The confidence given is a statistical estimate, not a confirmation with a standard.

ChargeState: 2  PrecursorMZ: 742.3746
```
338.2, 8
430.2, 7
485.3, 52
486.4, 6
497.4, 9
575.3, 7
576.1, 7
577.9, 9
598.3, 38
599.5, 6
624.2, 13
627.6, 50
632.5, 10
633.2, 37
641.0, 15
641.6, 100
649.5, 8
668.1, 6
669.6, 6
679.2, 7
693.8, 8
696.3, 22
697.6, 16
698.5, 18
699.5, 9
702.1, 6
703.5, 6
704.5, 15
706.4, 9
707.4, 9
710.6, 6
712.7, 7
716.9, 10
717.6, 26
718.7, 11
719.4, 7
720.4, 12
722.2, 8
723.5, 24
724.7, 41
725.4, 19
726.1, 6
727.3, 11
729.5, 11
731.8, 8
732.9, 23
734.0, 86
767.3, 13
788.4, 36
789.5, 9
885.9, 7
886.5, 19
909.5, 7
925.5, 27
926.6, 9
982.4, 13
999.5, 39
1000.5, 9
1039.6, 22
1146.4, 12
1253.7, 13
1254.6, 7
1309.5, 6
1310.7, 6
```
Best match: SDNQNHALIFYR(+6.02) (99%)
Modified residues: a heavy SILAC label on R12; Formula: C59[13C]6H96N20O20; Mass error: +2.4 ppm; Bonds covered: 6 of 11; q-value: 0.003; Precursor neutral mass: 1482.735 Da; Stretches of unproven order: S1-D2, N3-Q4, F10-R12
Assigned peaks: 497.4: b(9)^2, 641.6: y(10)^2, 679.2: b(6)-17, 696.3: b(6), 717.6: y(5), 718.7: y(5)+i, 767.3: b(7), 788.4: y(6), 789.5: y(6)+i, 925.5: y(7), 926.6: y(7)+i, 1039.6: y(8)

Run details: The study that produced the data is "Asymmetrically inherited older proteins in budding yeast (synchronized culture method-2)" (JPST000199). The sample was obtained from Saccharomyces cerevisiae. Sample details: run type: fraction series; material: mother cells; time: one synchronized cell cycle from virgin G1 cells; fraction: 15. The protein sample was treated with trypsin for digestion. The mass spectrometer used for acquisition was LTQ Orbitrap. Low-resolution MS/MS; allow 0.5 m/z on fragment masses.